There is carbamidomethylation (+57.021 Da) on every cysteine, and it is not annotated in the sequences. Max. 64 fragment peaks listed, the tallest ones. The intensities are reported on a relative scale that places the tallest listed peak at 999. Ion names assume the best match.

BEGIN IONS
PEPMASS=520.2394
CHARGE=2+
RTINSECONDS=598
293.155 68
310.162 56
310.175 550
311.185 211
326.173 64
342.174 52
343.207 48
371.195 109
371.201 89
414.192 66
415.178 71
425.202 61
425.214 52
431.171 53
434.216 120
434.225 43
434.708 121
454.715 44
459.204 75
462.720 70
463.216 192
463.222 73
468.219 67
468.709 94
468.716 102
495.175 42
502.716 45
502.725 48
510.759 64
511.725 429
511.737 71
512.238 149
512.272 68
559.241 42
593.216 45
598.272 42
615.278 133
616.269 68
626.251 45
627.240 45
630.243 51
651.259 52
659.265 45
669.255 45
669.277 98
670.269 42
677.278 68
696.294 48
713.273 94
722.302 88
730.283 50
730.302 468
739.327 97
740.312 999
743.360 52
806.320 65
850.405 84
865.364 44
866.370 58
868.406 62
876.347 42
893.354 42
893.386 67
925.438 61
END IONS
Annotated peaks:
310.175 → y2 +YK
425.202 → y3 +N[Deamidated]
669.277 → y5 +ED
740.312 → y6 +A
868.406 → y7 +K
434.708 → y7^2+
925.438 → y8 +G
463.216 → y8^2+
371.201 → b4
615.278 → b6 +ED
730.302 → b7 +N[Deamidated]
893.354 → b8 +Y
293.155 → y2-NH3
651.259 → y5-H2O
722.302 → y6-H2O
850.405 → y7-H2O
713.273 → b7-NH3
876.347 → b8-NH3
343.207 → a4
511.725 → precursor-NH3^2+
Match: NGKAEDN[Deamidated]YK
How sure: 99%
Molecular formula: C43H66N12O18; Precursor error: +2.3 ppm; Matched intensity: 56%; Bonds covered: 7 of 8; Precursor neutral mass: 1038.464 Da; Residues whose order the peaks leave open: E5-D6

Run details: This one is from Candidatus Lokiarchaeum ossiferum. The sample: material: formaldehyde-crosslinked cell lysate; treatment: anti-Lokiactin antibody pull-down; extract: immunoprecipitation, on-bead digest. enzyme=trypsin. Instrument | timsTOF HT.